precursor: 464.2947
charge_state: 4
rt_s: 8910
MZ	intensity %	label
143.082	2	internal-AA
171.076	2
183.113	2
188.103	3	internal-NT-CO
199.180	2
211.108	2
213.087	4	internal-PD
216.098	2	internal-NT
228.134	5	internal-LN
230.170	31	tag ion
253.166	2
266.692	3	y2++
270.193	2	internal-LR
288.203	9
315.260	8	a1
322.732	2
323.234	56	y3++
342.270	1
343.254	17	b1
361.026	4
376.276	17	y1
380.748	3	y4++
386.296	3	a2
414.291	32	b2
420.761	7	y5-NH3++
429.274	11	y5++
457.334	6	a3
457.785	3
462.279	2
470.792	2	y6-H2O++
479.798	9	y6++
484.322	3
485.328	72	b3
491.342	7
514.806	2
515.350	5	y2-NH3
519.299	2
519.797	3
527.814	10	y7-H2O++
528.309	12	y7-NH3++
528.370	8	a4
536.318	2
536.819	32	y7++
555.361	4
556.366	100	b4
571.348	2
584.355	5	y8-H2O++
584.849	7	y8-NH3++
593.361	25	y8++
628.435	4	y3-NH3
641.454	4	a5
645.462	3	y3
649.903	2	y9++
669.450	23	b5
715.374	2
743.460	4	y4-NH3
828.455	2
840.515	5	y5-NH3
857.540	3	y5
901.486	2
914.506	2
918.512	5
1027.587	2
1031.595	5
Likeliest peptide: (tmt)-IAAAILNTPDLRK(tmt) (0.99)
PTMs: a TMT 6/10/11-plex tag on the N-terminus and a TMT 6/10/11-plex tag on K13
Elemental formula: C78[13C]8H150N20[15N]2O22
Precursor error: -0.4 ppm
Share of listed intensity explained: 88%
Backbone bonds with an ion: 12 of 12
Protein match: Aspartate aminotransferase, mitochondrial (GOT2, P00505)
Location: 326-338
Observed mass: 1853.150 Da
Residues whose order the peaks leave open: none

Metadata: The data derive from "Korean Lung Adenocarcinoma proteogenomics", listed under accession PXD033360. This sample is of Homo sapiens origin. Experimental condition: material: lung tissue; clinical group: never-smoker lung adenocarcinoma without EGFR or ALK alteration; extract: tryptic peptides, high-pH reversed-phase fraction, global proteome; fraction: 4. Digestion of the proteins employed trypsin. Recorded with HCD fragmentation (instrument: Q Exactive).